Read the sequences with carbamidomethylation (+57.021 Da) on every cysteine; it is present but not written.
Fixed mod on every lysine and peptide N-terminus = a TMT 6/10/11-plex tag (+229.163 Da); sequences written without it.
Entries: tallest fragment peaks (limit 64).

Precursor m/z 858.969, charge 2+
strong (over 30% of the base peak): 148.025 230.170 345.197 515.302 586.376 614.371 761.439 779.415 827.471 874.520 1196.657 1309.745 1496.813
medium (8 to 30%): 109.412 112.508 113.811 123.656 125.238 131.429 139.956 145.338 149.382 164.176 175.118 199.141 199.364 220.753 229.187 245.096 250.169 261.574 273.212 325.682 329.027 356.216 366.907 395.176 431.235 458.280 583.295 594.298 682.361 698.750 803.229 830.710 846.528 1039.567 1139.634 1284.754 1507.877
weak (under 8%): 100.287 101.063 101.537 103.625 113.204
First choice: DLGVFIPAPM(+15.99)AQGR - 99%
PTMs: oxidation on M10
Elemental formula: C74[13C]4H126N19[15N]O21S
Theoretical neutral mass: 1715.9232 Da
Explained intensity: 44%
Backbone bonds with an ion: 8 of 13
Measured neutral mass: 1715.923 Da
Order not fixed by the main ion series: P7-M10, A11-G13
Fragment ions: y1 = 175.118, intact tag = 230.170, b1 = 345.197, y4 = 431.235, b2 = 458.280, b3 = 515.302, a4 = 586.376, b4 = 614.371, y7-CH4SO = 682.361, b5 = 761.439, y8-CH4SO = 779.415, a6 = 846.528, b6 = 874.520, y10-CH4SO = 1039.567

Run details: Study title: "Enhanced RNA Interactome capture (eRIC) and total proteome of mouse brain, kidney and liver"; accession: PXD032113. Source organism: Mus musculus. Ex vivo enhanced RNA interactome capture (eRIC) was used to define the RNA-bound proteomes of mouse brain, kidney and liver, comparing UV-crosslinked organ cryosections with non-crosslinked controls and with the total proteome input. Sample details: strain: C57BL/6J; genotype: wild type. The proteins were cleaved with trypsin. The experiment used Orbitrap Fusion Lumos as its mass spectrometer.